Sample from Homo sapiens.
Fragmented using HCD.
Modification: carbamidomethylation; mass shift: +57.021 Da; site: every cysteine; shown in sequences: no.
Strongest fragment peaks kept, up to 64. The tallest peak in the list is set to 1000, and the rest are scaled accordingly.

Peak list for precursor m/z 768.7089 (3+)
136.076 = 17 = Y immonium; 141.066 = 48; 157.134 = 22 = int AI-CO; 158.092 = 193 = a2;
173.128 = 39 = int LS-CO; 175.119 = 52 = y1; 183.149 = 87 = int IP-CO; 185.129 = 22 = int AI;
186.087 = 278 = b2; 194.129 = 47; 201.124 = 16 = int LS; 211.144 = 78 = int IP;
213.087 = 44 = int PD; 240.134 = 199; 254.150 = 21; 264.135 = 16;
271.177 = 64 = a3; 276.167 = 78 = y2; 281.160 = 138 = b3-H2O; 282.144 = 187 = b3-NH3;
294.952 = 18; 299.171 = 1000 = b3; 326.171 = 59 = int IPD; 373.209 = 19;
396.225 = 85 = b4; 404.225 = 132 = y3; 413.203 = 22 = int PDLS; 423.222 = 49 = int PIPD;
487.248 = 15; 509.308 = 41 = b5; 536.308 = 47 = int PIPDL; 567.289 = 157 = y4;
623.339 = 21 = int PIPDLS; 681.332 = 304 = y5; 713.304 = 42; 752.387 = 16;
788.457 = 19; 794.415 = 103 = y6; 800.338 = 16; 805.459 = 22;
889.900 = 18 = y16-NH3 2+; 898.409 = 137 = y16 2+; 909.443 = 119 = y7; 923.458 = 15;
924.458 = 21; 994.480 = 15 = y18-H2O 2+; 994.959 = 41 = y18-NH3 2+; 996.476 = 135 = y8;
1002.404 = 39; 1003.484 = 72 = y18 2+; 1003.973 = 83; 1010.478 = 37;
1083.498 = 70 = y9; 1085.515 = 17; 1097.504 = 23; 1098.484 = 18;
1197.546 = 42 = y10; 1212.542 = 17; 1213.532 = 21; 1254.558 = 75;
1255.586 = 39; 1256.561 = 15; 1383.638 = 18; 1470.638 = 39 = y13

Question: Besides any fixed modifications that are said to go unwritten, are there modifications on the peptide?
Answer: No.

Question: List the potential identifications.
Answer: NAIPIPDLSEGNSSDINYQTR (prob. 99%)